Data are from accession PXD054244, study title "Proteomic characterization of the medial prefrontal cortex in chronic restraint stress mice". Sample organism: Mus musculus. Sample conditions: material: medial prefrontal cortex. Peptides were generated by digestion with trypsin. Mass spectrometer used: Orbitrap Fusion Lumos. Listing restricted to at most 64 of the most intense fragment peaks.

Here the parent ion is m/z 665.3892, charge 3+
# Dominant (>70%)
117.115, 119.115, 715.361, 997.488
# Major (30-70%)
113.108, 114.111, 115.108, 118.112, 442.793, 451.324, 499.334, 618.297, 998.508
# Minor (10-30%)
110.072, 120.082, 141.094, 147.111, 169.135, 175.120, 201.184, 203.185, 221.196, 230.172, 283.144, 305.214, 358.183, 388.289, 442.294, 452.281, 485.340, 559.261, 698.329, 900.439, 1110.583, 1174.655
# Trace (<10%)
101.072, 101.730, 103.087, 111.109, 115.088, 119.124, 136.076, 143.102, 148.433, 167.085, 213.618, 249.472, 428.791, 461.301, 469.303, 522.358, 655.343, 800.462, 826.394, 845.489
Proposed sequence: (tmtpro)-FK(tmtpro)LPGQPPASMGR
Confidence: confident
PTMs: a TMTpro tag on the N-terminus and a TMTpro tag on K2 | Elemental formula: C78[13C]14H150N20[15N]4O22S | Monoisotopic mass: 1993.1428 Da | Mass error: +1.5 ppm | Intensity explained: 39% | Cleavages seen: 7 of 12 | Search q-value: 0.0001 | Observed mass: 1993.146 Da
Assignments: 175.120: y(1), 618.297: y(6), 715.361: y(7), 358.183: y(7)(2+), 900.439: y(9), 997.488: y(10), 1110.583: y(11), 452.281: b(1), 442.793: b(2)(2+), 499.334: b(3)(2+), 698.329: y(7)-NH3, 826.394: y(8)-NH3, 101.072: immonium Q, 120.082: immonium F, 305.214: intact tag